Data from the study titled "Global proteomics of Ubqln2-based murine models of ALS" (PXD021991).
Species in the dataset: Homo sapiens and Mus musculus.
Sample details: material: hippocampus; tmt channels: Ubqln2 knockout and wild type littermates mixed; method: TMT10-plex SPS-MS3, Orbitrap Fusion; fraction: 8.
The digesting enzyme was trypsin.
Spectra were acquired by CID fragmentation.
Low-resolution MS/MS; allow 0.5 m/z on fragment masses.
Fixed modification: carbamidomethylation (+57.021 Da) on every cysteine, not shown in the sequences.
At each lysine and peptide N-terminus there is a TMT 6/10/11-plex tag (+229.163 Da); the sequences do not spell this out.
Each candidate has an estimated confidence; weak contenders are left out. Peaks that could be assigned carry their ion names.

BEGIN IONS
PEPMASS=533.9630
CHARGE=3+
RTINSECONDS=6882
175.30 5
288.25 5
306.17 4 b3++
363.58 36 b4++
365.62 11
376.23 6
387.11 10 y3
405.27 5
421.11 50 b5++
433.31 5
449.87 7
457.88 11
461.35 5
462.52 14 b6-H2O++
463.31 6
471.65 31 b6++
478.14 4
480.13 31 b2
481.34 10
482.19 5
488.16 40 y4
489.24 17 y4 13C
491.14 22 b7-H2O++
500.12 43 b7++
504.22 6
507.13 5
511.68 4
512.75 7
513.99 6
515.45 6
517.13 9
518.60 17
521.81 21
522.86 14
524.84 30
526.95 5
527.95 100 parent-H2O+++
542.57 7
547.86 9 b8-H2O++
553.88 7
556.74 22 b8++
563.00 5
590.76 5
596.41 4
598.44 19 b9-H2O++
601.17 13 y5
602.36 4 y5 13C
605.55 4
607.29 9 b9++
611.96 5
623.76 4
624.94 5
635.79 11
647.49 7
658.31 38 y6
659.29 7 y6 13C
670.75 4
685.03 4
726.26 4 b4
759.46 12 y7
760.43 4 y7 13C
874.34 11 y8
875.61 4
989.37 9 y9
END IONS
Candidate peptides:
  IHMDDTGLTVLR (prob. 99%)
Calculated monoisotopic mass: 1598.8653 Da
Explained intensity: 66%
Bonds covered: 8 of 11
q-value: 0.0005
Residues the ladder does not order: I1-H2, V10-R12